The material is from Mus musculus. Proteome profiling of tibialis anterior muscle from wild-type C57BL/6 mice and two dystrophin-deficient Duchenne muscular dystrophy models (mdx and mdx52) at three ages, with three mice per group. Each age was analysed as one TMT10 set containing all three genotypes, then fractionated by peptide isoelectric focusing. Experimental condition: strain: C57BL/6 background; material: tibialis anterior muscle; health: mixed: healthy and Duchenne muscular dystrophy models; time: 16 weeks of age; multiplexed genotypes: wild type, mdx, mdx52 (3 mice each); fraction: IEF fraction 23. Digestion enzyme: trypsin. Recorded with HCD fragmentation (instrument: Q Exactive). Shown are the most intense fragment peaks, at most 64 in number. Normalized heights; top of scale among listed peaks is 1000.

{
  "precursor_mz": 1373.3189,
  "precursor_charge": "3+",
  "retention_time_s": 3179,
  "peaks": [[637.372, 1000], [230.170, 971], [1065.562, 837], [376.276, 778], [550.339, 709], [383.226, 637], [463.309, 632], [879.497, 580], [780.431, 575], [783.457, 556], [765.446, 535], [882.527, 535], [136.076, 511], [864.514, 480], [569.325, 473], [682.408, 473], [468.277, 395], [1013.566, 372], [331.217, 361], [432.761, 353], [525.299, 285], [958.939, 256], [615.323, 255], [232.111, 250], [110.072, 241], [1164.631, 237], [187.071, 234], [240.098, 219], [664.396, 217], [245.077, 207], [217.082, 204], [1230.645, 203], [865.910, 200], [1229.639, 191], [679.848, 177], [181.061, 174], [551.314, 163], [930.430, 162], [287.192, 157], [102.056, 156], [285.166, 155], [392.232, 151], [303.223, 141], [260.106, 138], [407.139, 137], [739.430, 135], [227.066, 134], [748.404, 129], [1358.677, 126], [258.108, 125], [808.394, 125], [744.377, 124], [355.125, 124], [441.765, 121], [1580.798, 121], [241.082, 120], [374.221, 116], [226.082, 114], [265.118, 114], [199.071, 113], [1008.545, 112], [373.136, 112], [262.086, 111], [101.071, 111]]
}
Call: (tmt)-THTLTVMTDEQEDEGVYTC(cam)VATNEVGEVE(me)SSSK(tmt)
Confidence: probable, 90%
Also possible: none close
Modifications: a TMT 6/10/11-plex tag on the N-terminus, carbamidomethylation on C19, methylation on E29 and a TMT 6/10/11-plex tag on K33
Formula: C166[13C]8H279N41[15N]2O67S2
Theoretical neutral mass: 4116.9397 Da
Share of listed intensity explained: 91%
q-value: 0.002
Protein: Titin (Ttn, A2ASS6)
Position in protein: 32376-32408
Organism: Mus musculus
Measured neutral mass: 4116.935 Da
Stretches of unproven order: T8-D9, Q11-E12, V16-E24
Annotated peaks: 101.071 -> Q immonium | 102.056 -> E immonium | 110.072 -> H immonium | 136.076 -> Y immonium | 187.071 -> EG internal | 199.071 -> TD-H2O internal | 217.082 -> TD internal | 227.066 -> DE-H2O internal | 230.170 -> intact tag | 232.111 -> C(cam)V-CO internal | 240.098 -> EQ-H2O internal | 245.077 -> DE internal | 258.108 -> EQ internal | 260.106 -> C(cam)V internal | 262.086 -> TC(cam) internal | 265.118 -> YT internal | 285.166 -> b3 2+ | 303.223 -> a1 | 331.217 -> b1 | 355.125 -> DEQ-H2O internal | 373.136 -> DEQ internal | 376.276 -> y1 | 383.226 -> b5-H2O 2+ | 392.232 -> b5 2+ | 432.761 -> b6-H2O 2+ | 441.765 -> b6 2+ | 463.309 -> y2 | 468.277 -> b2 | 550.339 -> y3 | 551.314 -> b3-H2O | 569.325 -> b3 | 615.323 -> b9 2+ | 637.372 -> y4 | 664.396 -> b4-H2O | 679.848 -> b10 2+ | 682.408 -> b4 | 765.446 -> b5-H2O | 780.431 -> y5 | 783.457 -> b5 | 808.394 -> b12 2+ | 864.514 -> b6-H2O | 865.910 -> b13 2+ | 879.497 -> y6 | 882.527 -> b6 | 930.430 -> b14 2+ | 958.939 -> b15 2+ | 1008.545 -> y7 | 1013.566 -> b7 | 1065.562 -> y8 | 1164.631 -> y9 | 1229.639 -> b9 | 1230.645 -> b9 iso1 | 1358.677 -> b10